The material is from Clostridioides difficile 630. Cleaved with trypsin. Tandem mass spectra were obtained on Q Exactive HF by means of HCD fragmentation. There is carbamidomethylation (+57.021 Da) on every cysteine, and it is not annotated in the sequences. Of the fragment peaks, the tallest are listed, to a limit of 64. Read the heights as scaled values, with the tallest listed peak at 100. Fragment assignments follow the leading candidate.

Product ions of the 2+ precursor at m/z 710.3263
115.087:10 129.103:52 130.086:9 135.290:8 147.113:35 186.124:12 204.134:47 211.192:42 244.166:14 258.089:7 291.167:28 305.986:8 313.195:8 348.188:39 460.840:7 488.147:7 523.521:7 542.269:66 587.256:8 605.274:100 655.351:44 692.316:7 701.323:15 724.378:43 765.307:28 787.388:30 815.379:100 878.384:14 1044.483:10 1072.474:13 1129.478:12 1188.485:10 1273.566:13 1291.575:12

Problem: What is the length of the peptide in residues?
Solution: Length: 13 residues.

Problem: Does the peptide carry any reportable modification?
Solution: Modifications to report: none.

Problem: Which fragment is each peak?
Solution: 147.113 = y1 +K; 204.134 = y2 +G; 291.167 = y3 +S; 348.188 = y4 +G; 605.274 = y6 +PC; 765.307 = y7 +C; 878.384 = y8 +L; 313.195 = b3 +VGR; 542.269 = b5 +ND; 655.351 = b6 +L; 815.379 = b7 +C; 1072.474 = b9 +PC; 1129.478 = b10 +G; 1273.566 = b12 +SG; 130.086 = y1-NH3; 186.124 = y2-H2O; 587.256 = y6-H2O; 129.103 = a2; 787.388 = a7; 701.323 = precursor-H2O^2+; 258.089 = internal CP

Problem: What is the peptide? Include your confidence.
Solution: VGRNDLCPCGSGK [99%]